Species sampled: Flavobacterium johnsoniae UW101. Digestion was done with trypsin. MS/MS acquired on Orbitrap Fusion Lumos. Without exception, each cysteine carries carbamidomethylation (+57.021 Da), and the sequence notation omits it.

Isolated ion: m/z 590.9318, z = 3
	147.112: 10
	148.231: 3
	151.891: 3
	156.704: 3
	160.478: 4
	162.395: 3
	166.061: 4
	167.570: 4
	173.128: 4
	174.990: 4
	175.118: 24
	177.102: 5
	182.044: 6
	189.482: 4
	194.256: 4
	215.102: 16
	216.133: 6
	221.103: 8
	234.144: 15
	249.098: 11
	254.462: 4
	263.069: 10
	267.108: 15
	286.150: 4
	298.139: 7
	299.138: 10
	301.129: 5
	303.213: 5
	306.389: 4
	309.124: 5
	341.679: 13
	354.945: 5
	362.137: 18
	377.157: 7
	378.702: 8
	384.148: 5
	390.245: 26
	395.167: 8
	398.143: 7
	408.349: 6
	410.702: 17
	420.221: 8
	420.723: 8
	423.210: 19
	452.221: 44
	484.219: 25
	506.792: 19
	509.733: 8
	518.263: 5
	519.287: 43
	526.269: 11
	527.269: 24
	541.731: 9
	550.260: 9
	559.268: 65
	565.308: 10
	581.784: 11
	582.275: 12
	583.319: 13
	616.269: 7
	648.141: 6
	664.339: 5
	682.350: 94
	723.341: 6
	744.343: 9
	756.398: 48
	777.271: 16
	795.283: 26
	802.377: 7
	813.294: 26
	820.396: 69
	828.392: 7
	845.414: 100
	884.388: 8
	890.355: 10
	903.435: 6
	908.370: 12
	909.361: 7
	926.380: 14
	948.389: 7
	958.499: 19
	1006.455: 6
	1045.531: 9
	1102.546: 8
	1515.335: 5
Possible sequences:
1) EHQNCGSIYYESKR (almost certain, 99%)
Modified residues: only the fixed ones
Molecular formula: C74H111N23O26S
Precursor error: -3.1 ppm
Explained intensity: 42%
Cleavages seen: 11 of 13
Organism: Flavobacterium johnsoniae
Precursor neutral mass: 1769.774 Da
Peaks accounted for: y(1) +R = 175.118, y(2) +K = 303.213, y(3) +S = 390.245, y(4) +E = 519.287, y(5) +Y = 682.350, y(5)++ = 341.679, y(6) +Y = 845.414, y(6)++ = 423.210, y(7) +I = 958.499, y(8) +S = 1045.531, y(9) +G = 1102.546, b(2) +EH = 267.108, b(3) +Q = 395.167, b(7) = 813.294, b(8) +I = 926.380, y(5)-H2O = 664.339, y(6)-NH3 = 828.392, b(2)-H2O = 249.098, b(3)-H2O = 377.157, b(7)-H2O = 795.283, b(7)-H2O++ = 398.143, b(8)-H2O = 908.370, SK internal = 216.133